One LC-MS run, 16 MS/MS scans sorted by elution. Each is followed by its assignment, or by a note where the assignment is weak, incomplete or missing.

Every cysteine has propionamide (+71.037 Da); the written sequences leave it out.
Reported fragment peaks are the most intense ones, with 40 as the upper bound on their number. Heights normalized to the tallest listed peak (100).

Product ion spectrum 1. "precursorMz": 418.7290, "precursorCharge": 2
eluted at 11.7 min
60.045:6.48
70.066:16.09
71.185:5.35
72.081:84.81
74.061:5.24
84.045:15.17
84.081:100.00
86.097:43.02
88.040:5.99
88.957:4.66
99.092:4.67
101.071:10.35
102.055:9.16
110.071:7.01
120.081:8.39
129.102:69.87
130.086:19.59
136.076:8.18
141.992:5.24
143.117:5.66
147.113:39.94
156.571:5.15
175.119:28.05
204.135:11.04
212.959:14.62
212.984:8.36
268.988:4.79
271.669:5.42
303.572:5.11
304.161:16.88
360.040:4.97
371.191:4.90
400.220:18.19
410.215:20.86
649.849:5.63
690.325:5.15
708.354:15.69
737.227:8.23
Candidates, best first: none found

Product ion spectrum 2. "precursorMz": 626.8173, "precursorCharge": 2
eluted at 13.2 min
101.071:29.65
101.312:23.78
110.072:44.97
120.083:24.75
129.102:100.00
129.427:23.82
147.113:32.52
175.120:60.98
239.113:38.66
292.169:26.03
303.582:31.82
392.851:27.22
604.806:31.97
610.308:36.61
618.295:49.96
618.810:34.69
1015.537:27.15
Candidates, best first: no peptide assigned

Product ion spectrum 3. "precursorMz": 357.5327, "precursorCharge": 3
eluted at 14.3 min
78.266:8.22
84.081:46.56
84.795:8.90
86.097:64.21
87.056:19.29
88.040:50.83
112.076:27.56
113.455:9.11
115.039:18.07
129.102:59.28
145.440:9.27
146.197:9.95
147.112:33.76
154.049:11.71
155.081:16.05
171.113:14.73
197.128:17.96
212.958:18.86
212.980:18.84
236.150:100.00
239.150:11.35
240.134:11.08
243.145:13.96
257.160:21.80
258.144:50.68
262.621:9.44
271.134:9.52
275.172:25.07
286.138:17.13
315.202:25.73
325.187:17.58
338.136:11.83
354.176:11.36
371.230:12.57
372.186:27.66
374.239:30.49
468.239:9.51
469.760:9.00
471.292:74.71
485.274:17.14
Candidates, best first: {"SPEKASPQVK": "30%"}
Fragment annotation: 84.081 (immonium K-NH3), 129.102 (y1-H2O), 147.112 (y1), 236.150 (y4^2), 286.138 (a3), 325.187 (internal-PQV), 374.239 (y3), 471.292 (y4)

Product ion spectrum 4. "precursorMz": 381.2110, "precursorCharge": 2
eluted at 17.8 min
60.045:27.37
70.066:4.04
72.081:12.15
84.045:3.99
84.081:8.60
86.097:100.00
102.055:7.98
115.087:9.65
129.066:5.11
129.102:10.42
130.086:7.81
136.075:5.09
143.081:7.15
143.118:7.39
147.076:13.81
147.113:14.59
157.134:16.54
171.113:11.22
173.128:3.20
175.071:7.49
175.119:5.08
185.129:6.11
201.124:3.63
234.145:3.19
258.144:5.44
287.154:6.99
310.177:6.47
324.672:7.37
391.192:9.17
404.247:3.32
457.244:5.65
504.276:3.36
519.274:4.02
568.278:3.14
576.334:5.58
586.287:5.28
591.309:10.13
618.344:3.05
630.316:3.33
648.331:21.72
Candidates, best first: {"LGSLSER": "75%"}
Fragment annotation: 60.045 (immonium S), 84.045 (immonium E-H2O), 86.097 (immonium L/I), 102.055 (immonium E), 143.118 (a2), 171.113 (b2), 173.128 (internal-SL-CO), 175.119 (y1), 201.124 (internal-SL), 258.144 (b3), 287.154 (y5-H2O^2), 324.672 (y6^2), 391.192 (y3), 504.276 (y4), 591.309 (y5), 630.316 (y6-H2O), 648.331 (y6)

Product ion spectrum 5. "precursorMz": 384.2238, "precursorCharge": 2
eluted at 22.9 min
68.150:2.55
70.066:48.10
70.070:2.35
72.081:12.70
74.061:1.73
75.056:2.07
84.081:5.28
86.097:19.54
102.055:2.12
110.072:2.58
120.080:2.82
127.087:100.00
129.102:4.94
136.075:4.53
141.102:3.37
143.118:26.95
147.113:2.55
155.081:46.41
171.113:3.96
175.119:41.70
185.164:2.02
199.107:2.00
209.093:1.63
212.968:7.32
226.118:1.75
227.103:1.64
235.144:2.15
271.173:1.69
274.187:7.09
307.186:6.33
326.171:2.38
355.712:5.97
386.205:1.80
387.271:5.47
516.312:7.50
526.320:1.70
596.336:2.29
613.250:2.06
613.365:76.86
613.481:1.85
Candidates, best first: {"GPPEVIR": "80%"}
Fragment annotation: 70.066 (immonium P), 72.081 (immonium V), 86.097 (immonium L/I), 102.055 (immonium E), 127.087 (a2), 155.081 (b2), 175.119 (y1), 199.107 (internal-PE-CO), 209.093 (internal-PE-H2O), 227.103 (internal-PE), 271.173 (y2-NH3), 307.186 (y5^2), 326.171 (internal-PEV), 355.712 (y6^2), 387.271 (y3), 516.312 (y4), 596.336 (y5-NH3), 613.365 (y5)

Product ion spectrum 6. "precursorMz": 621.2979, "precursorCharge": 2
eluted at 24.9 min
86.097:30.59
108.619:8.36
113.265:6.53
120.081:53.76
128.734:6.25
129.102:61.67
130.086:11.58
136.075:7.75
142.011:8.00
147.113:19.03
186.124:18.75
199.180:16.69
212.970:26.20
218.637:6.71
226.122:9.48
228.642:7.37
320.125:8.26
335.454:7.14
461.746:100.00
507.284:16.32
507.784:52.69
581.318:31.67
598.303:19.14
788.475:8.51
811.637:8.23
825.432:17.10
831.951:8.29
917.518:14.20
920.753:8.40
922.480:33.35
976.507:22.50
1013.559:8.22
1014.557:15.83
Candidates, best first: unassigned

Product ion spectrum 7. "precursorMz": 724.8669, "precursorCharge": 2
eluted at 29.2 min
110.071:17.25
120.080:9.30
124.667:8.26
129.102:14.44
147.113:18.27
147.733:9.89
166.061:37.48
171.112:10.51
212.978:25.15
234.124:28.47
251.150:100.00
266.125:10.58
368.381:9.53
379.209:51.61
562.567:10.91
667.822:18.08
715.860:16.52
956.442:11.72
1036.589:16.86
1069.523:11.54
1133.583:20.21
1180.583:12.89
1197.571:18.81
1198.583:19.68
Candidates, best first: not identified

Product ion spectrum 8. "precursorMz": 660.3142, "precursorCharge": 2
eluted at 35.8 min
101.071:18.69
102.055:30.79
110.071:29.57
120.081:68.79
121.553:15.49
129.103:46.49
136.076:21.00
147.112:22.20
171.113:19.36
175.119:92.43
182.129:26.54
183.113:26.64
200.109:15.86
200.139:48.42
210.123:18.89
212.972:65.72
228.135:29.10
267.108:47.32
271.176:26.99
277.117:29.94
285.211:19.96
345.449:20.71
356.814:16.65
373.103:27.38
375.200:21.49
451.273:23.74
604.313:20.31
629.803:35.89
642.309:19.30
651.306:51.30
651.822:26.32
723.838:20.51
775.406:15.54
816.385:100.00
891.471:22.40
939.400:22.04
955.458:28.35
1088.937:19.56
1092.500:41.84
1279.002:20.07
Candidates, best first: {"QVFEPDVSENR": "70%"}
Fragment annotation: 101.071 (a1), 102.055 (immonium E), 120.081 (immonium F), 175.119 (y1), 200.139 (a2), 210.123 (b2-H2O), 228.135 (b2), 277.117 (internal-FE), 375.200 (b3), 604.313 (y5), 651.306 (parent-H2O^2), 816.385 (y7), 1092.500 (y9)

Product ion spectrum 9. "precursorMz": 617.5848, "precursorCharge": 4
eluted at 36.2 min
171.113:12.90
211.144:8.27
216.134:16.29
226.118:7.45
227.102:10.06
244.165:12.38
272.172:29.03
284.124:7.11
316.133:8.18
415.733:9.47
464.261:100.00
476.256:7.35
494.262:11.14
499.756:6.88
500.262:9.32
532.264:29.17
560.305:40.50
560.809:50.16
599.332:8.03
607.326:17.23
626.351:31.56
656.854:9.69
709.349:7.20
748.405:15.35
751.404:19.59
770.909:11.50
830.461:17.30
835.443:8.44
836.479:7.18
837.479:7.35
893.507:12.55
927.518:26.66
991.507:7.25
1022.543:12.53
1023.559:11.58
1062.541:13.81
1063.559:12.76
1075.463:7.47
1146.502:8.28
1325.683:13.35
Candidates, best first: unassigned

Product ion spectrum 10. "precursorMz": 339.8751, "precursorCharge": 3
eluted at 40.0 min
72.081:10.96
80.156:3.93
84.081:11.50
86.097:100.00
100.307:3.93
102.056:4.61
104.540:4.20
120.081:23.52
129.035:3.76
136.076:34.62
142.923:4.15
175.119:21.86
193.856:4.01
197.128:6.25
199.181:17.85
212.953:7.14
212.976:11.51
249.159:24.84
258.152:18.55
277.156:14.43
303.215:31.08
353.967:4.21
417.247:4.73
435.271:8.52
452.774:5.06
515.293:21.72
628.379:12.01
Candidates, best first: {"LYLLPDKR": "95%"}
Mass error: +1.6 ppm
Fragment annotation: 84.081 (immonium K-NH3), 86.097 (immonium L/I), 136.076 (immonium Y), 175.119 (y1), 249.159 (a2), 258.152 (y4^2), 277.156 (b2), 303.215 (y2), 515.293 (y4), 628.379 (y5)

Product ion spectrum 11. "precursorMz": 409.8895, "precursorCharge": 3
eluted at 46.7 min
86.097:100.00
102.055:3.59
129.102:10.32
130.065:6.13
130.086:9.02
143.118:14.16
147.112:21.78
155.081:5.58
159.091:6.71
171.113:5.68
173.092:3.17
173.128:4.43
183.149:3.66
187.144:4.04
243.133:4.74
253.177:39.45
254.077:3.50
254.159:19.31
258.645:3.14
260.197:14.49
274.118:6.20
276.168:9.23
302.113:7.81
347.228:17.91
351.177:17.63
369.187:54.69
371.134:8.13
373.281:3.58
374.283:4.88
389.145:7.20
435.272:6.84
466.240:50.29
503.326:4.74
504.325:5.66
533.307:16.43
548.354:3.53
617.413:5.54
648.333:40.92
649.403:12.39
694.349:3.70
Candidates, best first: {"RPDPIDWSLK selected as M+1": "90%"}
Fragment annotation: 86.097 (immonium L/I), 129.102 (y1-H2O), 130.086 (y1-NH3), 147.112 (y1), 159.091 (immonium W), 254.159 (b2), 258.645 (y4-NH3^2), 260.197 (y2), 274.118 (internal-WS), 302.113 (internal-DW), 347.228 (y3), 351.177 (b3-H2O), 369.187 (b3), 371.134 (internal-DWS-H2O), 389.145 (internal-DWS), 466.240 (b4), 533.307 (y4), 648.333 (y5), 694.349 (b6)

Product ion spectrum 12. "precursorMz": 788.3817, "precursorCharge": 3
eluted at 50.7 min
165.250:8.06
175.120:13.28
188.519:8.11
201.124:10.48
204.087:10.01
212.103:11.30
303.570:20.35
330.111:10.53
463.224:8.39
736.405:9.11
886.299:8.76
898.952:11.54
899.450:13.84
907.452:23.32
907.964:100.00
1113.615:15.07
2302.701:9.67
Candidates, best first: not identified

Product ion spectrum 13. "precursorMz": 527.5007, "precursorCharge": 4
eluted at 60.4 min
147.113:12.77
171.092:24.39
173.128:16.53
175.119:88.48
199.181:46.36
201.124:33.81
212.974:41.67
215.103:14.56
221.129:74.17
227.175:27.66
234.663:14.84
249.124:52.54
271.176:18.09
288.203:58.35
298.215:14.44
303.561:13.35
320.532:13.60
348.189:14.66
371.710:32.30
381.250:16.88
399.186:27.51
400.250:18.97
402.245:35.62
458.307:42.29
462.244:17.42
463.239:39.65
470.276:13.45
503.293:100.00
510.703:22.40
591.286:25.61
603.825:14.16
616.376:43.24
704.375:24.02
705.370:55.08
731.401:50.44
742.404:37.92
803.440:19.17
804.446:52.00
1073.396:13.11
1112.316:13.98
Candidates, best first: unknown

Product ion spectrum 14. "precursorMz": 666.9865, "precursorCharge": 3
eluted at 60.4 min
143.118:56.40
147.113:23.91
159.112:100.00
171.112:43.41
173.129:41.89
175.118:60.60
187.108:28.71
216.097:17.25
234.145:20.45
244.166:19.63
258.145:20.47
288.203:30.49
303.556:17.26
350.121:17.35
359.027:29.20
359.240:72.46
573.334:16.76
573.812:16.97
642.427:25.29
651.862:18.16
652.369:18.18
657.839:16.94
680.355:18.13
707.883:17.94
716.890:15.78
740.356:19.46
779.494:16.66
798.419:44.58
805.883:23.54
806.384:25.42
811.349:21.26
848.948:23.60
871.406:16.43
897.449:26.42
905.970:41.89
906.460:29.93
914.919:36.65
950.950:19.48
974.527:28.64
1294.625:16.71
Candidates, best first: unassigned

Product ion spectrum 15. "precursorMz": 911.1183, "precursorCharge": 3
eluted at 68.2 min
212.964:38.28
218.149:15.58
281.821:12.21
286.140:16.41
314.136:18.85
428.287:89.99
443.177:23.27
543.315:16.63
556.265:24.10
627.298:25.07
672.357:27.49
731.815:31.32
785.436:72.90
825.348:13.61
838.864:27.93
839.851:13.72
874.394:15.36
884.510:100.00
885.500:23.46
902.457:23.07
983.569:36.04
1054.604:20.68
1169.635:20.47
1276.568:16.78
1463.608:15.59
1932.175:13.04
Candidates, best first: no peptide assigned
Part of the spectrum fits: SPEELAQKYDDGEVDAVVLEDPLAK, 3+, precursor 910.79. Ions: 218.149 (y2), 314.136 (b3), 428.287 (y4), 443.177 (b4), 543.315 (y5), 556.265 (b5), 627.298 (b6), 672.357 (y6), 785.436 (y7), 884.510 (y8), 1169.635 (y11), 1276.568 (b11)

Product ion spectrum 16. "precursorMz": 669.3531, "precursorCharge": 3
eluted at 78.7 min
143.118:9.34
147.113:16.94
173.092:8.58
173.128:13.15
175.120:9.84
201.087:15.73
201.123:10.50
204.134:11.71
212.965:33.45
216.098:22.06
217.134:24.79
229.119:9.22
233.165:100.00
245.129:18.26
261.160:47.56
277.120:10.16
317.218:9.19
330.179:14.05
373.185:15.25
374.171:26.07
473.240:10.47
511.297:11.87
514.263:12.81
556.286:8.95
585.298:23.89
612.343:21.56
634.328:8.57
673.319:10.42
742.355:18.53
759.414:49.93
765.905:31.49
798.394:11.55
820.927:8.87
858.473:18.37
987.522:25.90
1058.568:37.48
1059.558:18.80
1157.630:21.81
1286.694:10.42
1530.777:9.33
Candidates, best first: none found
Part of the spectrum fits: FLSQPFQVAEVFTGHLGK, 3+, precursor 669.02. Ions: 147.113 (y1), 204.134 (y2), 261.160 (b2), 317.218 (y3), 511.297 (y5), 612.343 (y6), 759.414 (y7), 987.522 (y9), 1058.568 (y10), 1157.630 (y11)

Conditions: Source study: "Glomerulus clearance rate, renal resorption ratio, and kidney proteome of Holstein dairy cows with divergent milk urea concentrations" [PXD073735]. The sample originates from Bos taurus. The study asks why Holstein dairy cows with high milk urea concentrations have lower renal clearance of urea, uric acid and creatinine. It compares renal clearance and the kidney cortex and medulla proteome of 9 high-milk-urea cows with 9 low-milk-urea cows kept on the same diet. Experimental condition: strain: German Holstein; material: kidney cortex and medulla; medium: total mixed ration, 15% crude protein. The protease here was trypsin. The data come from Q Exactive HF.